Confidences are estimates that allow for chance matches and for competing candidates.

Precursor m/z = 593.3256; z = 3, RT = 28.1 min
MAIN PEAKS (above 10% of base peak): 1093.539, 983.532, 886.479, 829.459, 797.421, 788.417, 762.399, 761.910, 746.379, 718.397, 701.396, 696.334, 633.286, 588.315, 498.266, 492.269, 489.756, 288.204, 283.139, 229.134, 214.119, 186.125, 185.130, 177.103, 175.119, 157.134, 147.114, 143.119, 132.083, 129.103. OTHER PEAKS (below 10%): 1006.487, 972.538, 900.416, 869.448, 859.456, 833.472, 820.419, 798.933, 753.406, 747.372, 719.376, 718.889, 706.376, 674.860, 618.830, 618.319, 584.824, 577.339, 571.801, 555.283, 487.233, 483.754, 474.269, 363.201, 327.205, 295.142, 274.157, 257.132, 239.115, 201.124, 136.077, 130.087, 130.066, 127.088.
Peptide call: AIASSLK[+14.0157]SWNETLTSR
Assignment confidence: probable, 90%
Modifications: methylation on K7 | Formula: C77H128N22O26 | Theoretical neutral mass: 1776.9370 Da | Matched intensity: 25% | Precursor neutral mass: 1776.955 Da
Labelled peaks: y14(2+) = 797.421, a2 = 157.134, b2 = 185.130, y13(2+) = 761.910, y9 = 1093.539, y1 = 175.119, y12(2+) = 718.397, y14-H2O(2+) = 788.417, y5 = 577.339, y10(2+) = 618.319, y8 = 1006.487, y7 = 820.419, y3 = 363.201, y6 = 706.376, y11(2+) = 674.860

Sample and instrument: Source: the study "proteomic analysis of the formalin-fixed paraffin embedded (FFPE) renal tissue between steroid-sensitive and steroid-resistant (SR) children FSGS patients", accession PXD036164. Source species: Homo sapiens. Pediatric focal segmental glomerulosclerosis patients were compared by steroid response to find proteins and pathways linked to steroid resistance. Formalin-fixed paraffin-embedded renal biopsies from steroid-sensitive and steroid-resistant patients were profiled by label-free LC-MS/MS proteomics. Conditions of this sample: material: kidney biopsy, formalin-fixed paraffin-embedded; clinical group: focal segmental glomerulosclerosis (children). Cleavage enzyme: trypsin. Instrument: Q Exactive HF; fragmentation: HCD.